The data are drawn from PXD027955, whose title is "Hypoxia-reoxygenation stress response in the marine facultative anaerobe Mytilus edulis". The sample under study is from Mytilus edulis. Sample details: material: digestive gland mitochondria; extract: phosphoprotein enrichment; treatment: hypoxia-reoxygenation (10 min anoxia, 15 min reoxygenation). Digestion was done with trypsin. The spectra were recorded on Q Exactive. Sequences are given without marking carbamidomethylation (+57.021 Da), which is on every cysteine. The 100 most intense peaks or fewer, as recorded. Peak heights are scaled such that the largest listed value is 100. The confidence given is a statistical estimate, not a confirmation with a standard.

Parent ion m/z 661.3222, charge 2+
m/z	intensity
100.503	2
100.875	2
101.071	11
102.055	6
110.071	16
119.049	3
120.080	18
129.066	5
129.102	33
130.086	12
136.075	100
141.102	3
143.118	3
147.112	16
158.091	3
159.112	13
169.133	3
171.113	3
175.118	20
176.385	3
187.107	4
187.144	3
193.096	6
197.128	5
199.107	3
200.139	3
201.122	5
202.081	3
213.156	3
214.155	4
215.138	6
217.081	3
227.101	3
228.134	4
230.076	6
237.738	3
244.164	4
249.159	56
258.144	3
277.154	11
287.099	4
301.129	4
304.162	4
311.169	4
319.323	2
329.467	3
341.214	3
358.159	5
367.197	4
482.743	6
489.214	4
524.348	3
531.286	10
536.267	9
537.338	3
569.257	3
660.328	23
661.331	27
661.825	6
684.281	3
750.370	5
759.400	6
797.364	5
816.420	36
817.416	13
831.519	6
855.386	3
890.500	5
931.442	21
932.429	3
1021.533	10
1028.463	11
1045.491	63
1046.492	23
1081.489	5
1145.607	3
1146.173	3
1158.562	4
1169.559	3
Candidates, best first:
1. YLNDGVENIER: high, 99%
PTMs: none
Cleavages seen: 8 of 10
Precursor neutral mass: 1320.630 Da
Matched peaks:
102.055  immonium E
136.075  immonium Y
158.091  y1-NH3
175.118  y1
200.139  LN-CO internal
202.081  ND-CO internal
228.134  LN internal
230.076  ND internal
249.159  a2
277.154  b2
287.099  NDG internal
304.162  y2
531.286  y4
759.400  y6
816.420  y7
817.416  y7 iso1
931.442  y8
1028.463  y9-NH3
1045.491  y9
1046.492  y9 iso1
1158.562  y10